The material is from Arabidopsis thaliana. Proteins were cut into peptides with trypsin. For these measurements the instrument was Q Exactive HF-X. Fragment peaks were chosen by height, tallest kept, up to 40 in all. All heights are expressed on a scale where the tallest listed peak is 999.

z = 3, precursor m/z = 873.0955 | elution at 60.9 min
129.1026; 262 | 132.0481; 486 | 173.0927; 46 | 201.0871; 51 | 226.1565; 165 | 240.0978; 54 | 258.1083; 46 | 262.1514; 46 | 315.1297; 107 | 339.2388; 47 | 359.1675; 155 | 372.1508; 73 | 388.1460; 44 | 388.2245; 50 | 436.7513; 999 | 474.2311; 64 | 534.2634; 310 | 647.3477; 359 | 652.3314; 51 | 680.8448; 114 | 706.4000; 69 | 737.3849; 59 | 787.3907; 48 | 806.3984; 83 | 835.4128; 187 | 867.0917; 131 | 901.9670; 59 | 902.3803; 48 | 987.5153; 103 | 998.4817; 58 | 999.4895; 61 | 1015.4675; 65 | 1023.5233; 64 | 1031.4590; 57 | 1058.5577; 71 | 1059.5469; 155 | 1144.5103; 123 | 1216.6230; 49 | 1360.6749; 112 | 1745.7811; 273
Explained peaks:
- 173.0927: a2
- 201.0871: b2
- 226.1565: int. PK
- 240.0978: b3-18
- 258.1083: b3
- 262.1514: y2
- 315.1297: b4
- 339.2388: int. PKI
- 372.1508: b5
- 388.2245: y8^2+
- 436.7513: y9^2+
- 534.2634: y6
- 647.3477: y7
- 652.3314: y14^2+
- 680.8448: y15^2+
- 737.3849: y16^2+
- 787.3907: y25^3+
- 806.3984: y26^3+
- 835.4128: y27^3+
- 867.0917: parent-18^3+
- 901.9670: y19^2+
- 902.3803: b10
- 987.5153: y10
- 1015.4675: b11
- 1023.5233: y21^2+
- 1058.5577: y11
- 1144.5103: b12
- 1216.6230: y13
- 1360.6749: y15
- 1745.7811: b19
Leading candidate: (ac)-ASGGGEADKSLEIGSGTADPKIGGTGSR (prob. 0.99)
Mods: acetylation on the N-terminus | Elemental formula: C106H177N33O44 | Theoretical neutral mass: 2616.2627 Da | Intensity explained: 74% | Order not shown by the fragments: E6-A7, D8-K9, G16-T17, G23-G26, S27-R28